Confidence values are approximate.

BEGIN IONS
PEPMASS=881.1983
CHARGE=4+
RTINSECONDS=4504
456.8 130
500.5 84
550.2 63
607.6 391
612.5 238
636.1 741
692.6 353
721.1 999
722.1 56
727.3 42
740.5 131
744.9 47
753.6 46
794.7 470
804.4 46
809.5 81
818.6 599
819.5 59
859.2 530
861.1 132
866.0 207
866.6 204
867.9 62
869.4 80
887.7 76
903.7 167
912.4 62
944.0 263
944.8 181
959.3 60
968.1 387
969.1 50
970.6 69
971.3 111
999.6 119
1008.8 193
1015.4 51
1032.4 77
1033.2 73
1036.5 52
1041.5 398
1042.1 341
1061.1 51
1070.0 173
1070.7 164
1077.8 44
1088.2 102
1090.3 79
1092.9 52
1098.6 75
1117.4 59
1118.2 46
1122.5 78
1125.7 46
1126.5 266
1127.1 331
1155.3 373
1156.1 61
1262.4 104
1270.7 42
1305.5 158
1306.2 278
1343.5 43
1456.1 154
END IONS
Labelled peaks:
| m/z | ion |
|---|---|
| 612.5 | y6 |
| 740.5 | y7 |
| 456.8 | y9++ |
| 999.6 | y10 |
| 500.5 | y10++ |
| 1098.6 | y11 |
| 607.6 | y12++ |
| 1270.7 | y13 |
| 636.1 | y13++ |
| 692.6 | y14++ |
| 721.1 | y15++ |
| 794.7 | y16++ |
| 859.2 | y17++ |
| 887.7 | y18++ |
| 944.0 | y19++ |
| 1008.8 | y20++ |
| 1090.3 | y21++ |
| 727.3 | y21+++ |
| 1015.4 | y29+++ |
| 1088.2 | y31+++ |
| 866.6 | b8 |
| 818.6 | b14++ |
| 903.7 | b16++ |
| 968.1 | b17++ |
| 1041.5 | b18++ |
| 1070.0 | b19++ |
| 1126.5 | b20++ |
| 1155.3 | b21++ |
| 1262.4 | b23++ |
| 1305.5 | b24++ |
| 1456.1 | b27++ |
| 1061.1 | b19-H2O++ |
Match: IFFAVSNSKDFSYELGEFGLGDVSGDKPVVAAR, 99%
Chemical formula: C161H241N39O50 | Theoretical neutral mass: 3520.7514 Da | Explained intensity: 72% | Backbone bonds with an ion: 18 of 32 | Precursor neutral mass: 3520.764 Da | Residues the ladder does not order: I1-F2, F3-A4, V5-S8, K9-S12, G25-D26, P28-R33

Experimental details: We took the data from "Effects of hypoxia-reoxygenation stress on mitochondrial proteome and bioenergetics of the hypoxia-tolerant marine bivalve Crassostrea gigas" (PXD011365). Origin (species): Magallana gigas. Sample details: material: gill mitochondria. Cleavage enzyme: trypsin. The data were collected using CID fragmentation. Fragment m/z values are accurate only to about 0.5.